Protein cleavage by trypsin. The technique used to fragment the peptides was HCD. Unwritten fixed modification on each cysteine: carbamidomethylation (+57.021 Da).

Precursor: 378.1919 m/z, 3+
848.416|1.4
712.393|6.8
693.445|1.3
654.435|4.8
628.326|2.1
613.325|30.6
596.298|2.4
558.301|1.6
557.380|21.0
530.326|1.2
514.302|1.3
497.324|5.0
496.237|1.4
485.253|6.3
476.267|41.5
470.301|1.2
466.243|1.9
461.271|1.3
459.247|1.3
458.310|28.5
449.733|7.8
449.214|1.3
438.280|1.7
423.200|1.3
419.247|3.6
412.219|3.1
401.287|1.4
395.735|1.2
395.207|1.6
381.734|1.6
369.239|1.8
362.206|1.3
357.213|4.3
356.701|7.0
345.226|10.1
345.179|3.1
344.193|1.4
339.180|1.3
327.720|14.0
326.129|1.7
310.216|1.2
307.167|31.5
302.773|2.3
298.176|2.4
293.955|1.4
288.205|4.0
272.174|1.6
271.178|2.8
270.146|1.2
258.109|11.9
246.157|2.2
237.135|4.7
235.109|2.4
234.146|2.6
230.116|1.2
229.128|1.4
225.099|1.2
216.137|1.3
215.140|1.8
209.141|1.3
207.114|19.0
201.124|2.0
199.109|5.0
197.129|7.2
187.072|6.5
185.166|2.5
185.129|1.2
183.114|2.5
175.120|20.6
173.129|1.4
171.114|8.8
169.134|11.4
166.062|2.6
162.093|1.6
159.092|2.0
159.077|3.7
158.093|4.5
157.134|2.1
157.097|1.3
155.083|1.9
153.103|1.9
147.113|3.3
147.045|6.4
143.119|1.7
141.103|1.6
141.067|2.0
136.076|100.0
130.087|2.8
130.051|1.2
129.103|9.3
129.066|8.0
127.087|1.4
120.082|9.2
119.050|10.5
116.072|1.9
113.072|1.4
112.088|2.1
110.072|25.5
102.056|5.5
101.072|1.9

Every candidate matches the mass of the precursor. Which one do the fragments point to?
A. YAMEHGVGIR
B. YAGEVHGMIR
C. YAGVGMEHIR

B fits best. Count the b and y ions that match: 6 for A, 11 for B and 5 for C.

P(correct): 0.99
Fragment matches:
101.072,int. AG-28
102.056,imm E
110.072,imm H
112.088,imm R-17
129.066,int. AG
136.076,imm Y
158.093,y1-17
159.077,int. GE-28
175.120,y1
187.072,int. GE
207.114,a2
209.141,int. VH-28
235.109,b2
237.135,int. VH
258.109,int. AGE
271.178,y2-17
288.205,y2
307.167,y5^2
326.129,int. HGM
356.701,y6^2
412.219,y7-18^2
419.247,y3
423.200,int. GEVH
449.733,y8^2
459.247,y4-17
476.267,y4
485.253,y9^2
596.298,y5-17
613.325,y5
712.393,y6
Likely interfering peptide: TPVLVAR/2 at m/z 378.24, with b2 199.109, y2 246.157, b3 298.176, y3 345.226, y4 458.310, y5 557.380, y6 654.435